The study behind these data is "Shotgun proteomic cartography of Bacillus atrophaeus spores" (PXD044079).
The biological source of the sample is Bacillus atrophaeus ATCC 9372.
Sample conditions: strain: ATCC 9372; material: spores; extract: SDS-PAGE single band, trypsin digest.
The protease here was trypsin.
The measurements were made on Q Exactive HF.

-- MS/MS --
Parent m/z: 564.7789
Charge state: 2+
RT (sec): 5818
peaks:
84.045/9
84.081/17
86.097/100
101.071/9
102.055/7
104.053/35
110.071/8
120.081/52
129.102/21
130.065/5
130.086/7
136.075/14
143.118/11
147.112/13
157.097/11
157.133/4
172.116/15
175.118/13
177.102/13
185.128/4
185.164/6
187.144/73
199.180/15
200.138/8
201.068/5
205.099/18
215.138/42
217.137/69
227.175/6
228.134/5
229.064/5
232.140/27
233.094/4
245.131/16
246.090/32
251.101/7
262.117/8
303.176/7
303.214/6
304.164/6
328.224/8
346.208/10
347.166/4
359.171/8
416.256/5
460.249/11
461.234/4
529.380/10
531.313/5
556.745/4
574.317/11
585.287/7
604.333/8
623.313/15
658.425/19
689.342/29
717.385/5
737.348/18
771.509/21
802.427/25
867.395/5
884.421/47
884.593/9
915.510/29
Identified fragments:
175.12	y1+
232.14	y2+
347.17	y3+
460.25	y4+
623.31	y5+
737.35	y6+
884.42	y7+
245.13	b2+
867.40	y7-NH3+
217.14	a2+
262.12	internal FN
86.10	Imm-L/I
104.05	Imm-M
120.08	Imm-F
136.08	Imm-Y
Peptide candidates:
1) MIFNYLDGR (confidence 0.99)
Mods: none | Calculated monoisotopic mass: 1127.5434 Da | Intensity explained: 41% | Cleavages seen: 7 of 8 | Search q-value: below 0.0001 | Source protein: Beta-ketoacyl synthase (BATR1942_00930, A0ABM9SYB9) | Residues the ladder does not order: M1-I2
Looks chimeric with: TLLIDLDGAAK, 2+, precursor 565.33. Ions: y1+ 147.11, b2+ 215.14, b3+ 328.22, y4+ 346.21, y5+ 461.23, y6+ 574.32, y7+ 689.34, y8+ 802.43, y9+ 915.51